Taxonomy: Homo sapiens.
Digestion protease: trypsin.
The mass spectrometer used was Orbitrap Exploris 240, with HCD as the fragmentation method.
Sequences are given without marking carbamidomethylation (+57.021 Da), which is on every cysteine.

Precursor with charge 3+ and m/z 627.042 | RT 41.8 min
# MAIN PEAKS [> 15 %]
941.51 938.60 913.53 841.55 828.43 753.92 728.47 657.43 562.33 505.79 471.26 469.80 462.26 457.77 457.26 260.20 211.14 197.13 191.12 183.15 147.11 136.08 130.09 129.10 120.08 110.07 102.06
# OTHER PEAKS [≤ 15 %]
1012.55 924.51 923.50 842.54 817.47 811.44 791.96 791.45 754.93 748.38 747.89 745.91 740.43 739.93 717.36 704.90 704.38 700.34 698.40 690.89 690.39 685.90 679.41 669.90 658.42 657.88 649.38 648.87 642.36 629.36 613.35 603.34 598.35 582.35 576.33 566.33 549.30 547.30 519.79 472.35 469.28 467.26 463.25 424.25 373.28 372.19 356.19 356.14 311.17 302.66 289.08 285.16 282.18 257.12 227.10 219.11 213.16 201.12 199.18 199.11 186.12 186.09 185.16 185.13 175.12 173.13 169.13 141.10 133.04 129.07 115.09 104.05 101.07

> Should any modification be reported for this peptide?
Yes, report cyclisation to pyroglutamate on the N-terminus.

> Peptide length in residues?
It has 17 residues.

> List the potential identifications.
[-17.0265]-QLFGDRKLPLAGQVLLK
Match confidence: 99%

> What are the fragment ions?
- y1-18, 129.10
- immonium F, 120.08
- y7, 728.47
- y1, 147.11
- b7, 828.43
- b8, 941.51
- b8^2, 471.26
- b8-18^2, 462.26
- y9, 938.60
- y9^2, 469.80
- y6, 657.43
- a8, 913.53
- y1-17, 130.09
- y8, 841.55
- y2, 260.20
- a2, 197.13
- b14^2, 753.92
- immonium Q, 101.07
- y3, 373.28
- internal PLAGQ, 467.26
- internal PLAGQV, 566.33
- b13^2, 704.38
- internal GQV, 285.16
- internal AGQ, 257.12
- internal AGQV, 356.19
- internal PLA, 282.18
- b9^2, 519.79
- b8-17, 924.51
- b8-18, 923.50
- b3, 372.19
- b10^2, 576.33
- y4, 472.35
- b6, 700.34
- b11-17^2, 603.34

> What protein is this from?
Insulin-like growth factor 2 mRNA-binding protein 2 (IGF2BP2, Q9Y6M1), residues 21 to 37.

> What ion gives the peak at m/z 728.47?
The ion y7 accounts for m/z 728.47: the last 7 residues (AGQVLLK), charge 1+.